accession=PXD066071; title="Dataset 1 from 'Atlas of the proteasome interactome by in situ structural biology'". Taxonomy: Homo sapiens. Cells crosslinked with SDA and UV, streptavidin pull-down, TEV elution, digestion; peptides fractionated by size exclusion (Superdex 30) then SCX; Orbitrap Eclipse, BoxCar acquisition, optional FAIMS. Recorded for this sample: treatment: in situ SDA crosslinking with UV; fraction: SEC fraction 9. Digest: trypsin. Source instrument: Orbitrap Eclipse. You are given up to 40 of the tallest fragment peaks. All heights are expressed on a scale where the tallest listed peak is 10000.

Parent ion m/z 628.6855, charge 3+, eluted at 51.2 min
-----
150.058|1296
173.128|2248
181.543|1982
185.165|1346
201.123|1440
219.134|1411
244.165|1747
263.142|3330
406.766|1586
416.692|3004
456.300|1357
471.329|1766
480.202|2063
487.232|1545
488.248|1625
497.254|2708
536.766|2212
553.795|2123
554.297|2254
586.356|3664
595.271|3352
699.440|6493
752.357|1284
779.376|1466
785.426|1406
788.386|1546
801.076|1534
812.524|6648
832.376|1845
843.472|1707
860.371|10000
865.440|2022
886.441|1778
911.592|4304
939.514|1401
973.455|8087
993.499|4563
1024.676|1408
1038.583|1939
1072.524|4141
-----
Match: RYC(+57.02)PN(-17.03)SVLVIIDVKPK - 70%
Precursor neutral mass: 1883.035 Da
Peak identities: 860.37 -> b7 | 973.46 -> b8 | 812.52 -> y7 | 699.44 -> y6 | 911.59 -> y8 | 1072.52 -> b9 | 586.36 -> y5 | 536.77 -> b9++ | 480.20 -> b3 | 832.38 -> a7 | 471.33 -> y4 | 244.17 -> y2 | 406.77 -> y7++ | 487.23 -> b8++ | 1024.68 -> y9 | 456.30 -> y8++